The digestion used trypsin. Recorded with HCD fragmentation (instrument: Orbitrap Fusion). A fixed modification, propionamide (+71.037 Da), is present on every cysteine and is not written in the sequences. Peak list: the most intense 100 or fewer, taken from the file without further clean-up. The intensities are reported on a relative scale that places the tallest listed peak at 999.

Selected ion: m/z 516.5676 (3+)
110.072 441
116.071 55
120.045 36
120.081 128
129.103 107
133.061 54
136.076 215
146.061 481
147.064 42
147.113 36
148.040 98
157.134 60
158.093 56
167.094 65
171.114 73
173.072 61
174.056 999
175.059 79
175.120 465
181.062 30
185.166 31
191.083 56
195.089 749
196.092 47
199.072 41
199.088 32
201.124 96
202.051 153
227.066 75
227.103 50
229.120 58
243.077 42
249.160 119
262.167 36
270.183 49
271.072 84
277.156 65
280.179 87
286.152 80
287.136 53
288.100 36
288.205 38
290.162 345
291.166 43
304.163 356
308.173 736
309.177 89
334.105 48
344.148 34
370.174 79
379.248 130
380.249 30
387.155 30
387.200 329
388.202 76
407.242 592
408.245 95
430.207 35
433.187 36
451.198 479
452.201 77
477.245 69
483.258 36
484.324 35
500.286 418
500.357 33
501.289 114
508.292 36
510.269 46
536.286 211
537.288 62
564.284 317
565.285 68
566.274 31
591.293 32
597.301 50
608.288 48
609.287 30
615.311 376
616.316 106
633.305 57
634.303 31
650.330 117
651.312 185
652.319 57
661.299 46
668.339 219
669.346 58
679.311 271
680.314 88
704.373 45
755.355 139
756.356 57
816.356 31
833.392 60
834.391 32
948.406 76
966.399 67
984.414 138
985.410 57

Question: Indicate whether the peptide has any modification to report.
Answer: Yes, record dioxidation on W7 and oxidation on M10.

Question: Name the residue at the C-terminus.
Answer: R = arginine.

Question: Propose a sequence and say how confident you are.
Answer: HGIVEDW[+31.9898]DLM[+15.9949]ER [0.90]

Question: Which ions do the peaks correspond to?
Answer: y_1 +R = 175.12, y_2 +E = 304.16, y_3 +M[+15.9949] = 451.20, y_4 +L = 564.28, y_5 +D = 679.31, b_2 +HG = 195.09, b_3 +I = 308.17, b_4 +V = 407.24, b_5 +E = 536.29, b_6 +D = 651.31, b_8 +W[+31.9898]D = 984.41, y_1-NH3 = 158.09, y_2-H2O = 286.15, y_2-NH3 = 287.14, y_3-CH4SO = 387.20, y_3-H2O = 433.19, y_4-CH4SO = 500.29, y_5-CH4SO = 615.31, y_5-H2O = 661.30, y_7-CH4SO = 948.41, b_3-H2O = 290.16, b_6-H2O = 633.31, b_8-H2O = 966.40, a_2 = 167.09, a_3 = 280.18, a_4 = 379.25, a_5 = 508.29, int GI = 171.11, int VE-CO = 201.12, int VE = 229.12, int GIV = 270.18, int DW[+31.9898] = 334.11, int VED = 344.15, immonium H = 110.07, b_2 iso1 = 196.09, b_3-H2O iso1 = 291.17, b_3 iso1 = 309.18, a_4 iso1 = 380.25, y_3-CH4SO iso1 = 388.20, b_4 iso1 = 408.25, y_3 iso1 = 452.20, y_4-CH4SO iso1 = 501.29, b_5 iso1 = 537.29, y_4 iso1 = 565.29, y_5-CH4SO iso1 = 616.32, b_6-H2O iso1 = 634.30, b_6 iso1 = 652.32, y_5 iso1 = 680.31, b_8 iso1 = 985.41

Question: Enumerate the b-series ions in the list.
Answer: b2, b3, b4, b5, b6 and b8.